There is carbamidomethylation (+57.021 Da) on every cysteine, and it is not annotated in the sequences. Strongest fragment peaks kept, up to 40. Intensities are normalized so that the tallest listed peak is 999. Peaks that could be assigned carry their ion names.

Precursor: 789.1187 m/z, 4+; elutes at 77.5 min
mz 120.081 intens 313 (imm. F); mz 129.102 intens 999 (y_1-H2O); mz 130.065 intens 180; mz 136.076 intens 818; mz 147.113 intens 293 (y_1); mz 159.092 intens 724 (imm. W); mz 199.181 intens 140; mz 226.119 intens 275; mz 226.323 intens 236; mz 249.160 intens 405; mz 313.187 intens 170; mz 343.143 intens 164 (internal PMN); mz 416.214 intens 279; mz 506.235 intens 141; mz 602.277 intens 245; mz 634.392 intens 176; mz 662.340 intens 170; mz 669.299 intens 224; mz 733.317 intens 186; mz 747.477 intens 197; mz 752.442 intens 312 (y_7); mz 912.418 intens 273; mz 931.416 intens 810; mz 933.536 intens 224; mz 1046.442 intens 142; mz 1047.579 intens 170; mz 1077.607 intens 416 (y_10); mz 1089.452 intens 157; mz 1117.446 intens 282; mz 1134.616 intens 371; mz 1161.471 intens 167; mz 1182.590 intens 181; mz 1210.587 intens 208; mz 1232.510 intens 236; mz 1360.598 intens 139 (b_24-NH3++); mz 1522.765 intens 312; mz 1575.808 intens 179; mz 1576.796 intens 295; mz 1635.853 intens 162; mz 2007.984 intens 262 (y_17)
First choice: STSGPGMPMNWPQFEEWNPDLPHTAAKK
Match confidence: low, 60%
Alternatives: n/a
Measured neutral mass: 3152.446 Da
Probably mixed in: IYDM[Oxidation]DKDGYISNGELFQVLK, 3+, precursor 788.72. Ions: y_5 634.392 | y_6 747.477 | y_8 933.536 | y_9 1047.579 | b_9 1117.446 | y_10 1134.616

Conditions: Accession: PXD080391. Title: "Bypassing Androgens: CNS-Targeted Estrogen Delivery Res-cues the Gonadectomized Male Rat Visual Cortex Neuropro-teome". Organism(s): Rattus norvegicus. Recorded for this sample: strain: Brown Norway; material: visual cortex; treatment: orchiectomy. Digestion enzyme: trypsin. Recorded on Orbitrap Exploris 480.